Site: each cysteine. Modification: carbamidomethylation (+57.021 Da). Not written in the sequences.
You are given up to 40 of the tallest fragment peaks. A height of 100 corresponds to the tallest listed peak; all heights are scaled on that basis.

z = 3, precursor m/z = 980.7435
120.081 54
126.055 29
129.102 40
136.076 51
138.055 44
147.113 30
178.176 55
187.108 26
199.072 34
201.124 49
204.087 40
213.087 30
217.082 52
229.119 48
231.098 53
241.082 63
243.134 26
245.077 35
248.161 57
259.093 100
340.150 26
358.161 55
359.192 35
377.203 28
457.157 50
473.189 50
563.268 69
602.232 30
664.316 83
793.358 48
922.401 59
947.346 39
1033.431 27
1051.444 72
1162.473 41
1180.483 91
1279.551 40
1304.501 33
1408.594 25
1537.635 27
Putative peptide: EQ(deam)SELDQ(deam)DLEDVEEVEEEETGEETK
Probability correct: 95%
Other contenders: n/a
Modified residues: deamidation on Q2 and deamidation on Q7; Elemental formula: C118H182N26O61; Monoisotopic mass: 2939.1939 Da; Precursor mass error: +5.0 ppm; Matched intensity: 81%; Taxon: Mus musculus
Peak identities: 129.102 y1-H2O, 147.113 y1, 199.072 int Q(deam)S-H2O, 201.124 int LD-CO, 217.082 int Q(deam)S, 229.119 int LD, 231.098 a2, 241.082 b2-H2O, 243.134 int EL, 245.077 int DQ(deam), 248.161 y2, 259.093 b2, 340.150 int ELD-H2O, 358.161 int ELD, 359.192 y3-H2O, 377.203 y3, 457.157 b4-H2O, 473.189 int LDQ(deam)D, 563.268 y5, 664.316 y6, 793.358 y7, 922.401 y8, 947.346 b8, 1033.431 y9-H2O, 1051.444 y9, 1162.473 y10-H2O, 1180.483 y10, 1279.551 y11, 1304.501 b11, 1408.594 y12, 1537.635 y13

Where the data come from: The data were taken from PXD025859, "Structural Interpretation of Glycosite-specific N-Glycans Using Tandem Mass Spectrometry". Sample conditions: organism: Mus musculus; material: brain; treatment: sialidase. Digest: trypsin. Instrument used: Orbitrap Fusion Lumos. Fragmentation used: HCD.